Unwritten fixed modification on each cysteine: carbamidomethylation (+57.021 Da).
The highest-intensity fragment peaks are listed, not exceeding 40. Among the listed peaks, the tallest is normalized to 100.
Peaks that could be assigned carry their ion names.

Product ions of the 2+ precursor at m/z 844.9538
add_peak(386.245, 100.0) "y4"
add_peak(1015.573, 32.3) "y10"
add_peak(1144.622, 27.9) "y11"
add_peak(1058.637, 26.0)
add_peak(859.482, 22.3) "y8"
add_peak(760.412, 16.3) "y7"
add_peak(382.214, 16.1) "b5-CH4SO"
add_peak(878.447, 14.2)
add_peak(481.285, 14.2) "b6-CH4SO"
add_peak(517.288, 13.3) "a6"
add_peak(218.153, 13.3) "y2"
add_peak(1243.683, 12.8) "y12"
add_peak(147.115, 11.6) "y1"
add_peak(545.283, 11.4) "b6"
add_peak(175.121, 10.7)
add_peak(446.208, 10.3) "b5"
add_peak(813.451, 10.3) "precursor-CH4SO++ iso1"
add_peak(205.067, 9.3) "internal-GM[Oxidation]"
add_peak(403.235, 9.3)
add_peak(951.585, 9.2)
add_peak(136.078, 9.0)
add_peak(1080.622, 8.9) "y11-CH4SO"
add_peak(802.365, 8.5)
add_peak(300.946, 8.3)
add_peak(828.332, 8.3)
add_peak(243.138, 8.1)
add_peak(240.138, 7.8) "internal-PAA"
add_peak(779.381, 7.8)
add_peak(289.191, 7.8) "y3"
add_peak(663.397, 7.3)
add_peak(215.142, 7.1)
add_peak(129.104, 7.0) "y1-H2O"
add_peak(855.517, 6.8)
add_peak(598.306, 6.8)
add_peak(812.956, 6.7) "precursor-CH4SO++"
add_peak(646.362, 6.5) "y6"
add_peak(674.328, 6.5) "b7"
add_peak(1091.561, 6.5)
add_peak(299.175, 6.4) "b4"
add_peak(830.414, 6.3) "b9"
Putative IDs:
1. AGLGM[Oxidation]VEGVVNM[Oxidation]IPAAK, probability 99%
PTMs: oxidation on M5 and oxidation on M12
Calculated monoisotopic mass: 1687.8637 Da
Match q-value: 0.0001
Source protein: Uracil phosphoribosyltransferase (upp, A0A2X0SG18)
Residues: 82-98
Residues the ladder does not order: A1-G4, G8-V9, M12-I13

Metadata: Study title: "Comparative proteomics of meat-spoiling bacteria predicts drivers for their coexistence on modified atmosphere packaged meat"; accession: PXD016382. Recorded for this sample: material: bacterial cells; medium: meat simulation medium; time: exponential growth phase. The digesting enzyme was trypsin. Note that the data were acquired on Q Exactive HF-X with HCD fragmentation.